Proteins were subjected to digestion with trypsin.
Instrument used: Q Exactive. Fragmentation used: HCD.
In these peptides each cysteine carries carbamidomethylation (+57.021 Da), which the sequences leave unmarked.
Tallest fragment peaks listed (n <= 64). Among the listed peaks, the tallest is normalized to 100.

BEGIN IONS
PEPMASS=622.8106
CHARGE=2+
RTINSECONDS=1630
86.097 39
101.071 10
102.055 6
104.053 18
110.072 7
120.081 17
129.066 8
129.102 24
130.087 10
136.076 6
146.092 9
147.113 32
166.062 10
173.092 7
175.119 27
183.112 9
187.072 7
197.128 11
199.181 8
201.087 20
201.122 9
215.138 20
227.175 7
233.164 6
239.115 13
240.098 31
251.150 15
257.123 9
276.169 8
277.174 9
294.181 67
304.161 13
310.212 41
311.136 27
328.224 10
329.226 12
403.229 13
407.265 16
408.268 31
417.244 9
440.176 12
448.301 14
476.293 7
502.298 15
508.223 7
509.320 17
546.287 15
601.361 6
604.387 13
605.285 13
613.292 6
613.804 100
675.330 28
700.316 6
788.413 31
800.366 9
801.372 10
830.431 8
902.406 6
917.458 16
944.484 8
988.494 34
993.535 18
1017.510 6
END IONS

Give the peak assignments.
86.097 imm(L/I), 101.071 a1, 102.055 imm(E), 175.119 y1, 239.115 b2-H2O, 240.098 b2-NH3, 257.123 b2, 304.161 y2, 311.136 b3-NH3, 417.244 y3, 440.176 b4-NH3, 546.287 y4, 613.804 prec-H2O²⁺, 675.330 y5, 788.413 y6, 917.458 y7, 988.494 y8

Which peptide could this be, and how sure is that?
QQAELEELER 99%

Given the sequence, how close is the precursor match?
+1.8 ppm, based on a calculated m/z of 622.8095.

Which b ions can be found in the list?
b2.

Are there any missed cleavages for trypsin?
Missed sites: 0.